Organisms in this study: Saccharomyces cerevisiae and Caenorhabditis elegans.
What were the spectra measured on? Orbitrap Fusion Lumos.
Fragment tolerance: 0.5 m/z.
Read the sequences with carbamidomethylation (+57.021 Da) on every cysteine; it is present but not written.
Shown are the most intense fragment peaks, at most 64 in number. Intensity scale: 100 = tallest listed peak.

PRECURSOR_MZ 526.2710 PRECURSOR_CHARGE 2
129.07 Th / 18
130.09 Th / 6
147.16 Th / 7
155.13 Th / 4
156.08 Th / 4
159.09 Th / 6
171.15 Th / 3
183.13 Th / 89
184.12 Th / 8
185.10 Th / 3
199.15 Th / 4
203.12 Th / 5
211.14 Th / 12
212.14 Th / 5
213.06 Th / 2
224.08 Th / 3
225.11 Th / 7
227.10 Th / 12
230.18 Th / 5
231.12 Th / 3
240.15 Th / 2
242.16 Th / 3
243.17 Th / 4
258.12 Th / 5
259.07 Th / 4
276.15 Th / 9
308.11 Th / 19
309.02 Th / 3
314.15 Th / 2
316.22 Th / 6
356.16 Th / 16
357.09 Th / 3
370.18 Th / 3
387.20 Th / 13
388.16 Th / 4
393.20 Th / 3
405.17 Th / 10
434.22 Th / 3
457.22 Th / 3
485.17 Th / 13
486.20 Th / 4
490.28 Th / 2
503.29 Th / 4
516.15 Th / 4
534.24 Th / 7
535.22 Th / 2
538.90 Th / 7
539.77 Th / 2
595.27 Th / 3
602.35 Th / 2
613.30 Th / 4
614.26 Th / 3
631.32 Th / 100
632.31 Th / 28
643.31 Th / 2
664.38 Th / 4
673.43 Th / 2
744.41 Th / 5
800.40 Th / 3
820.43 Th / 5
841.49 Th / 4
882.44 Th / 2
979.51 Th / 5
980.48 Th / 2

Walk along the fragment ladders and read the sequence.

The neutral mass of the precursor (m/z 526.2710, 2+) is 1050.527 Da.

y fragments, read from the C-terminus, starting with one water and one proton (19.018):
y1 147.16: +128.14 = K/Q
y2 276.15: +128.99 = E
y3 405.17: +129.02 = E
y4 534.24: +129.07 = E
y5 631.32: +97.08 = P
y6 744.41: +113.09 = L/I
y7 841.49: +97.08 = P
From the last y ion up to MH+: 210.04 = a gap that could be L/I + P

b ladder, read from the N-terminal end, beginning with a proton (1.007):
b2 211.14: +210.13 = a gap that could be L/I + P
b3 308.11: +96.97 = P

Reading, N- to C-terminus: [gap 210.13]PLPEEE(K/Q) (unresolved stretches are given as masses). Any L could be I.

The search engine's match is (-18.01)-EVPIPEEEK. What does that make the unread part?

Gap 210.13 -> (-18.01)-EV (210.100)
Its calculated mass is 1050.523 Da, and the precursor gives 1050.527.

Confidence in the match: 99%
Matched peaks:
  631.32 y5+
  183.13 a2+
  632.31 y5+ 13C
  308.11 b3+
  129.07 y1-H2O+
  387.20 y3-H2O+
  211.14 b2+
  405.17 y3+
  276.15 y2+
  534.24 y4+
  147.16 y1+
  744.41 y6+
  258.12 y2-H2O+
  613.30 y5-H2O+
  516.15 y4-H2O+
  841.49 y7+
  490.28 a5+
  535.22 y4+ 13C